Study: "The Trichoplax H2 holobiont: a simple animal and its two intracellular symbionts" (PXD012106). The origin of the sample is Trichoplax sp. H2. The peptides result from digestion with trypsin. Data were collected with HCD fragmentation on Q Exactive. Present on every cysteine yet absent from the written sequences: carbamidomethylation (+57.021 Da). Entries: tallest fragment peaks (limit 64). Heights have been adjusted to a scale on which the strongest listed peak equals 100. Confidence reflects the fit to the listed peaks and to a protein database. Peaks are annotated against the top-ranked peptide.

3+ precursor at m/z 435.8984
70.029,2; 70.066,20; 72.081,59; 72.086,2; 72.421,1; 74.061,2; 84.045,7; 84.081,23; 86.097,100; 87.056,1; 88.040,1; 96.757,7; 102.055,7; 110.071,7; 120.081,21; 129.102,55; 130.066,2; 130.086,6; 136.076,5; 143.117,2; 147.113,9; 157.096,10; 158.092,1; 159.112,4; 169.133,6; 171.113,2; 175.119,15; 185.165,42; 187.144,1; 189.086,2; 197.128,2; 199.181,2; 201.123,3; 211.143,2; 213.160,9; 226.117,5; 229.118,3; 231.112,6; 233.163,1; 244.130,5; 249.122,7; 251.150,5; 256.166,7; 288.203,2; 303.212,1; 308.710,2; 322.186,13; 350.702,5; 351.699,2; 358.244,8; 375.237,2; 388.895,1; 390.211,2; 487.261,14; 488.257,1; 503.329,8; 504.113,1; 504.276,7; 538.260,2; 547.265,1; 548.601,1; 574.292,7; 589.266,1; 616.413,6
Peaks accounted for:
  175.119 y1 +R
  390.211 y3 +NT
  487.261 y4 +P
  244.130 y4^2
  574.292 y5 +S
  351.699 y6^2 +K
  547.265 y9^2 +EFD
  213.160 b2 +LV
  158.092 y1-17
  538.260 y9-18^2
  185.165 a2
  201.123 internal VE-28
  229.118 internal VE
  70.066 imm(P)
  72.081 imm(V)
  74.061 imm(T)
  84.045 imm(E-18)
  84.081 imm(K-17)
  86.097 imm(L/I)
  87.056 imm(N)
  88.040 imm(D)
  102.055 imm(E)
  120.081 imm(F)
ID: LVEFDKSPNTR
Match confidence: very strong
Mods: none | Elemental formula: C57H92N16O19 | Monoisotopic mass: 1304.6725 Da | Precursor error: +0.7 ppm | Intensity explained: 61% | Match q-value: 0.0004 | Protein match: Peripheral plasma membrane protein CASK-like (TRIADDRAFT_55243, B3RUD3) | Location: 486-496 | Neutral mass: 1304.673 Da